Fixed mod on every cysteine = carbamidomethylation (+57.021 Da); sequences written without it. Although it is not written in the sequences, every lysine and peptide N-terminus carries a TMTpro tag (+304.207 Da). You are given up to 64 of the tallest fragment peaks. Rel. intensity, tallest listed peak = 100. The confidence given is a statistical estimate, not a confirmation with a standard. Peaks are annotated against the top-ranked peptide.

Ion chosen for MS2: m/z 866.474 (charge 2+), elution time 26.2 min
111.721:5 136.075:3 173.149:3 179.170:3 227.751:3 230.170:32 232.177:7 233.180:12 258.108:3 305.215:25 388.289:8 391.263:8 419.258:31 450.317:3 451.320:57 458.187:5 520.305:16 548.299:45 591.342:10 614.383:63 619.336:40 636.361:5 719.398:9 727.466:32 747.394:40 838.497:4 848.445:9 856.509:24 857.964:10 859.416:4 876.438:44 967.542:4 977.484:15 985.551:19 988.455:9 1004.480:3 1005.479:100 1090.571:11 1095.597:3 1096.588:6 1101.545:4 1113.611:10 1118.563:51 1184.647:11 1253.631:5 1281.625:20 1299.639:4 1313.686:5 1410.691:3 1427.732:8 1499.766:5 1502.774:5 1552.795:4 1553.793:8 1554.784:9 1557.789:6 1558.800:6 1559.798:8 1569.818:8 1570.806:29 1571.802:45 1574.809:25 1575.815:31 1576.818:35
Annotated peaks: imm(Y) = 136.075, QE internal = 258.108, intact tag = 305.215, a1+ = 391.263, b1+ = 419.258, y1+ = 451.320, EAQE internal = 458.187, a2+ = 520.305, b2+ = 548.299, a3+ = 591.342, y2+ = 614.383, b3+ = 619.336, a4+ = 719.398, y3+ = 727.466, b4+ = 747.394, y4-H2O+ = 838.497, a5+ = 848.445, y4+ = 856.509, prec-NH3++ = 857.964, b5-NH3+ = 859.416, b5+ = 876.438, y5-H2O+ = 967.542, a6+ = 977.484, y5+ = 985.551, b6-NH3+ = 988.455, b6+ = 1005.479, a7+ = 1090.571, y6-H2O+ = 1095.597, y6-NH3+ = 1096.588, b7-NH3+ = 1101.545, y6+ = 1113.611, b7+ = 1118.563, y7+ = 1184.647, a8+ = 1253.631, b8+ = 1281.625, y8+ = 1313.686
Top candidate: NEAQEEIYK
Reliability: 99%
Mods: only the fixed ones; Elemental formula: C64[13C]14H124N14[15N]4O25; Protein match: Nucleolar GTP-binding protein 2 (GNL2, Q13823)

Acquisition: Sample from Homo sapiens. Sample conditions: material: cells. Digestion enzyme: trypsin. Acquired with HCD fragmentation.